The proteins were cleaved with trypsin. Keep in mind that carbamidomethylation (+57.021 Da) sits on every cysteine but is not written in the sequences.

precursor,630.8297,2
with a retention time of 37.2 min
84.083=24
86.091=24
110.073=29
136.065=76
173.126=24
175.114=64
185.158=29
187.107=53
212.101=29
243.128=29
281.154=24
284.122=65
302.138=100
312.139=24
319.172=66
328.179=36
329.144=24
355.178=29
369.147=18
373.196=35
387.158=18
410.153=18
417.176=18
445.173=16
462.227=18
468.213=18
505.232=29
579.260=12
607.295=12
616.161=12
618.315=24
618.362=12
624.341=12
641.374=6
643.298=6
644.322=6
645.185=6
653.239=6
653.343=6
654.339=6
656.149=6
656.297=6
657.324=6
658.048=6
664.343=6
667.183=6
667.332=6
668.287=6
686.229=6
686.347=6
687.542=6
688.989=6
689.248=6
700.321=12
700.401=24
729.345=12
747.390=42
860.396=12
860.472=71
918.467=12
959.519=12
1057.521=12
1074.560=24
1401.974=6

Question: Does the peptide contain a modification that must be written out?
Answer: None.

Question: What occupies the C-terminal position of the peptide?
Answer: Arginine, symbol R.

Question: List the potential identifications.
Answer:
  VSDVIEIADGSR: 0.99

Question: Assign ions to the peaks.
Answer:
b3 302.138
y8 860.472
y3 319.172
b3-H2O 284.122
y1 175.114
b2 187.107
y7 747.390
y5 505.232
y6 618.315
y10 1074.560
y4-NH3 417.176
y7-H2O 729.345
y9 959.519
y10-NH3 1057.521

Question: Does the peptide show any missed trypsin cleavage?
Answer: Count: 0.

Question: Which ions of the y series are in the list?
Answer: y1, y3, y5, y6, y7, y8, y9 and y10.

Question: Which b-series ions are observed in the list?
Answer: b2 and b3.